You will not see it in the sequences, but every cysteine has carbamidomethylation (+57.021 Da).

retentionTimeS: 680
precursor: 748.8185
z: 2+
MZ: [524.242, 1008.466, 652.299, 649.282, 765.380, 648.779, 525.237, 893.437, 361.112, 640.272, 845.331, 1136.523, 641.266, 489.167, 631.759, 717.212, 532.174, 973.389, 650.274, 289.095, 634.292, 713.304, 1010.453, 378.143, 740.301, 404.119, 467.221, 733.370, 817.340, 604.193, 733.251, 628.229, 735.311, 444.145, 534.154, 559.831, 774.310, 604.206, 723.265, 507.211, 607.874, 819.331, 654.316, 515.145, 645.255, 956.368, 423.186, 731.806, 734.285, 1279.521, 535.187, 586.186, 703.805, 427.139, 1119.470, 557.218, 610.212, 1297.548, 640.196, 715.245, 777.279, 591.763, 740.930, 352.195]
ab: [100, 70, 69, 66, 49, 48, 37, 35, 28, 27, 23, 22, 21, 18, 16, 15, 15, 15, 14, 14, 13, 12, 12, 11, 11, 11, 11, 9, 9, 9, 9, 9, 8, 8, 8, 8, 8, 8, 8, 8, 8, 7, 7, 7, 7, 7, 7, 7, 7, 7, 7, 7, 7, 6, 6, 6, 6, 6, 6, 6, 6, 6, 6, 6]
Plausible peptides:
#1 AECQDQLQGYER (very strong)
Calculated monoisotopic mass: 1495.6362 Da; Backbone bonds with an ion: 9 of 11; Order not shown by the fragments: Y10-R12
Interpreted peaks:
y3: 467.22
y4: 524.24
y5: 652.30
y6: 765.38
y7: 893.44
y8: 1008.47
y9: 1136.52
y10++: 648.78
y11++: 713.30
b3: 361.11
b4: 489.17
b5: 604.19
b7: 845.33
b8: 973.39
y4-NH3: 507.21
y5-H2O: 634.29
y10-NH3: 1279.52
y10-NH3++: 640.27
b5-H2O: 586.19
b8-NH3: 956.37
a7: 817.34
precursor-NH3++: 740.30
int CQ: 289.10
int CQD: 404.12
int CQDQ: 532.17
y10++ 13C: 649.28

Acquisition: Experimental condition: organism: Macaca fascicularis; material: sperm. Protein cleavage by trypsin. Acquisition instrument: timsTOF Pro.